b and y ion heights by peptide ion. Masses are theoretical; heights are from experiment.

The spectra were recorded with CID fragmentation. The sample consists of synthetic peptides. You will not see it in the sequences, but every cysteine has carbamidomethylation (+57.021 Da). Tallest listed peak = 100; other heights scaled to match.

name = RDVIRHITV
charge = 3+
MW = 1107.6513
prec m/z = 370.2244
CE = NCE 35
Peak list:
110.071 1% immonium H, 118.086 33% y1, 186.106 1% b3^2+,
219.134 18% y2, 235.142 3% y4^2+, 272.135 7% b2,
313.193 8% y5^2+, 332.218 15% y3, 369.735 3% y6^2+,
371.204 1% b3, 389.228 38% b6^2+, 419.269 9% y7^2+,
445.770 53% b7^2+, 469.277 3% y4, 484.288 3% b4,
496.293 100% b8^2+, 625.378 2% y5, 640.389 5% b5,
738.462 1% y6
END

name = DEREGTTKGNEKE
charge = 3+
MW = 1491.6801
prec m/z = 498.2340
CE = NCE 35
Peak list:
148.060 12% y1, 201.093 10% b3^2+, 203.103 1% y3^2+,
245.077 8% b2, 260.124 2% y4^2+, 276.155 7% y2,
288.635 1% y5^2+, 294.125 1% b5^2+, 344.648 2% b6^2+,
352.682 2% y6^2+, 395.172 3% b7^2+, 401.178 13% b3,
403.206 1% y7^2+, 405.198 14% y3, 453.730 23% y8^2+,
482.241 10% y9^2+, 487.731 13% b9^2+, 519.241 20% y4,
530.221 1% b4, 544.752 5% b10^2+, 576.262 2% y5,
587.242 3% b5, 609.273 24% b11^2+, 624.813 6% y11^2+,
673.321 100% b12^2+, 688.290 1% b6, 689.334 1% y12^2+,
704.357 1% y6, 789.337 1% b7, 805.405 1% y7,
917.432 1% b8, 963.474 1% y9, 974.454 1% b9,
1088.497 1% b10, 1092.517 1% y10, 1217.539 2% b11
END

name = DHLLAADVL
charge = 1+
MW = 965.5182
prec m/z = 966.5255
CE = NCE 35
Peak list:
346.197 1% y3, 366.177 8% b3, 417.234 1% y4,
479.261 8% b4, 488.271 1% y5, 550.298 13% b5,
601.356 2% y6, 621.336 17% b6, 714.440 1% y7,
736.362 37% b7, 835.431 100% b8, 851.499 2% y8
END

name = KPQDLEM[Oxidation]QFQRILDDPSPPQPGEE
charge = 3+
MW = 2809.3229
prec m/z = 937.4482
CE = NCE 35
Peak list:
277.103 1% y2, 334.124 1% y3, 354.214 1% b3,
356.187 1% b6^2+, 431.177 19% y4, 469.241 1% b4,
493.734 1% b8^2+, 559.236 1% y5, 567.268 1% b9^2+,
582.325 1% b5, 631.298 1% b10^2+, 656.289 1% y6,
709.348 2% b11^2+, 711.367 1% b6, 753.341 35% y7,
765.890 3% b12^2+, 775.378 1% y14^2+, 822.432 10% b13^2+,
839.408 1% y15^2+, 840.373 1% y8, 858.403 1% b7,
879.946 16% b14^2+, 912.942 1% y16^2+, 985.986 2% b16^2+,
986.461 2% b8, 1029.502 46% b17^2+, 1050.489 1% y18^2+,
1052.453 5% y10, 1078.028 3% b18^2+, 1115.010 1% y19^2+,
1126.554 2% b19^2+, 1133.530 1% b9, 1167.480 3% y11,
1171.552 1% y20^2+, 1190.584 100% b20^2+, 1239.110 1% b21^2+,
1261.588 1% b10, 1280.564 1% y12, 1332.142 1% b23^2+,
1393.648 1% y13, 1417.689 1% b11, 1530.773 1% b12,
1549.749 1% y14, 1643.857 1% b13, 1677.808 1% y15,
1758.884 1% b14, 1873.911 1% b15
END

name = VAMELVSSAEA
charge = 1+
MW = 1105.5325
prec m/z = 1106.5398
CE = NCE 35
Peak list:
377.167 1% y4, 464.199 1% y5, 544.280 10% b5,
643.348 21% b6, 676.351 1% y7, 730.380 6% b7,
817.412 8% b8, 888.450 38% b9, 936.434 2% y9,
1007.471 1% y10, 1017.492 100% b10
END

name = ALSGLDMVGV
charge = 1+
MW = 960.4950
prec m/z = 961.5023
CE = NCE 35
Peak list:
272.160 1% b3, 274.176 1% y3, 329.182 1% b4,
405.217 1% y4, 442.266 2% b5, 520.244 1% y5,
557.293 12% b6, 633.328 1% y6, 688.333 25% b7,
690.349 2% y7, 777.381 9% y8, 787.402 100% b8,
844.423 20% b9, 890.465 1% y9
END

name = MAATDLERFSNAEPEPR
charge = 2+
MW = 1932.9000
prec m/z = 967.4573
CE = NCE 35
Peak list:
272.172 10% y2, 375.170 1% b4, 401.214 2% y3,
450.215 1% y8^2+, 490.197 4% b5, 498.267 72% y4,
518.250 1% b9^2+, 601.799 23% y10^2+, 603.281 4% b6,
618.788 1% b11^2+, 627.310 3% y5, 654.306 2% b12^2+,
666.321 1% y11^2+, 698.347 7% y6, 718.827 2% b13^2+,
722.863 98% y12^2+, 732.323 5% b7, 767.354 2% b14^2+,
812.390 5% y7, 831.875 7% b15^2+, 866.418 8% y15^2+,
880.401 3% b16^2+, 888.424 10% b8, 899.422 16% y8,
1035.493 4% b9, 1046.490 20% y9, 1122.525 4% b10,
1202.591 5% y10, 1236.568 7% b11, 1307.605 11% b12,
1331.634 1% y11, 1436.647 100% b13, 1533.700 4% b14,
1559.745 1% y13, 1660.792 1% y14, 1662.743 79% b15,
1759.796 3% b16
END

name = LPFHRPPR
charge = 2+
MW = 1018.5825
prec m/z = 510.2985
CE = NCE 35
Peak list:
175.119 22% y1, 211.144 7% b2, 248.139 2% b4^2+,
263.166 6% y4^2+, 272.172 6% y2, 326.190 5% b5^2+,
331.696 45% y5^2+, 358.213 5% b3, 369.224 66% y3,
374.716 30% b6^2+, 405.230 43% y6^2+, 453.756 100% y7^2+,
495.271 48% b4, 525.326 8% y4, 651.373 44% b5,
662.385 30% y5, 748.425 3% b6, 809.453 9% y6,
845.478 8% b7, 906.506 2% y7
END

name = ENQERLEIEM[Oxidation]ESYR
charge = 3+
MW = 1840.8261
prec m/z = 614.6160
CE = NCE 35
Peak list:
175.119 2% y1, 213.111 2% y3^2+, 244.093 4% b2,
329.151 2% b5^2+, 338.182 23% y2, 351.150 20% y5^2+,
372.151 6% b3, 385.693 3% b6^2+, 415.671 32% y6^2+,
425.214 45% y3, 450.215 13% b7^2+, 472.213 51% y7^2+,
501.194 4% b4, 506.757 19% b8^2+, 536.734 10% y8^2+,
554.257 59% y4, 571.278 17% b9^2+, 593.276 38% y9^2+,
657.295 4% b5, 671.327 35% y10^2+, 701.292 84% y5,
709.317 12% b11^2+, 735.848 31% y11^2+, 770.379 13% b6,
799.878 44% y12^2+, 830.335 100% y6, 834.365 5% b13^2+,
856.899 3% y13^2+, 899.422 17% b7, 943.419 51% y7,
1012.506 8% b8, 1072.462 6% y8, 1141.548 1% b9,
1185.546 2% y9
END

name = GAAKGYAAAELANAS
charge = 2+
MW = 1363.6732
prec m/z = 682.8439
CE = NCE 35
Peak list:
200.103 1% b3, 291.130 2% y3, 310.164 1% b7^2+,
328.198 1% b4, 362.167 2% y4, 381.201 1% b9^2+,
385.219 1% b5, 445.722 2% b10^2+, 475.251 5% y5,
502.264 7% b11^2+, 537.783 10% b12^2+, 548.283 6% b6,
583.296 1% y12^2+, 594.804 11% b13^2+, 604.294 7% y6,
619.320 11% b7, 630.323 100% b14^2+, 654.333 1% y14^2+,
675.331 1% y7, 690.357 6% b8, 746.368 4% y8,
761.394 14% b9, 817.405 3% y9, 890.437 17% b10,
980.468 1% y10, 1003.521 13% b11, 1037.490 1% y11,
1074.558 14% b12, 1165.585 1% y12, 1188.601 2% b13,
1236.622 1% y13, 1259.638 1% b14
END

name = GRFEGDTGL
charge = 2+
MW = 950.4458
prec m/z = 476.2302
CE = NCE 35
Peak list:
132.102 1% y1, 189.123 42% y2, 214.130 4% b2,
274.135 1% b5^2+, 290.171 29% y3, 361.198 5% b3,
382.172 7% b7^2+, 405.198 4% y4, 410.683 61% b8^2+,
462.219 13% y5, 490.241 31% b4, 547.262 8% b5,
591.262 3% y6, 662.289 56% b6, 738.330 6% y7,
763.337 100% b7, 820.358 84% b8
END